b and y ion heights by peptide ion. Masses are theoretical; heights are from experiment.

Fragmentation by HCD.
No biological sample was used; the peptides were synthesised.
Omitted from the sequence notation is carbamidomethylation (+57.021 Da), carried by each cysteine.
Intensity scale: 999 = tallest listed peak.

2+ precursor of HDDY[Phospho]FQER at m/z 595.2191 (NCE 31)
(175.119, 220) <y_1>
(253.093, 430) <b_2>
(304.162, 70) <y_2>
(368.120, 100) <b_3>
(432.220, 50) <y_3>
(579.289, 100) <y_4>
(611.150, 90) <b_4>
(758.218, 80) <b_5>
(822.318, 220) <y_5>
(886.277, 80) <b_6>
(937.345, 529) <y_6>
(1015.319, 60) <b_7>
(1052.372, 999) <y_7>

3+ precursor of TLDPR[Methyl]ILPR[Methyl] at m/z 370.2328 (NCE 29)
(189.135, 20) <y_1>
(215.139, 20) <b_2>
(330.166, 10) <b_3>
(390.266, 999) <y_6 2+>
(399.271, 10) <y_3>
(504.322, 10) <y_8 2+>
(512.355, 30) <y_4>

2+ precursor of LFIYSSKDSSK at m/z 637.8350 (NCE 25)
(147.113, 50) <y_1>
(234.145, 20) <y_2>
(261.160, 999) <b_2>
(321.177, 160) <y_3>
(369.685, 10) <y_7 2+>
(374.244, 270) <b_3>
(436.204, 50) <y_4>
(451.217, 110) <y_8 2+>
(507.759, 799) <y_9 2+>
(537.307, 30) <b_4>
(564.299, 30) <y_5>
(581.293, 360) <y_10 2+>
(624.339, 20) <b_5>
(651.331, 150) <y_6>
(738.363, 519) <y_7>
(901.426, 979) <y_8>
(954.493, 110) <b_8>
(1014.510, 799) <y_9>
(1041.525, 20) <b_9>
(1128.557, 30) <b_10>
(1161.579, 40) <y_10>

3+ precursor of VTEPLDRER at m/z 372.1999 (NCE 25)
(175.119, 40) <y_1>
(201.123, 40) <b_2>
(230.635, 50) <y_3 2+>
(393.217, 490) <y_6 2+>
(457.738, 300) <y_7 2+>
(460.263, 30) <y_3>
(508.262, 999) <y_8 2+>
(785.426, 10) <y_6>

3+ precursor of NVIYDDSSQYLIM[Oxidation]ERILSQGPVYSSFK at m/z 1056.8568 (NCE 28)
(147.113, 100) <y_1>
(214.119, 999) <b_2>
(294.181, 50) <y_2>
(327.203, 599) <b_3>
(381.213, 100) <y_3>
(468.245, 50) <y_4>
(631.309, 150) <y_5>
(827.430, 50) <y_7>
(879.448, 200) <y_15 2+>
(884.451, 150) <y_8>
(935.990, 150) <y_16 2+>
(992.532, 150) <y_17 2+>
(1074.064, 200) <y_18 2+>
(1099.542, 100) <y_10>
(1138.093, 100) <y_19 2+>
(1181.609, 150) <y_20 2+>
(1225.125, 350) <y_21 2+>
(1282.639, 250) <y_22 2+>
(1340.152, 500) <y_23 2+>
(1421.684, 699) <y_24 2+>
(1478.226, 400) <y_25 2+>
(1527.760, 50) <y_26 2+>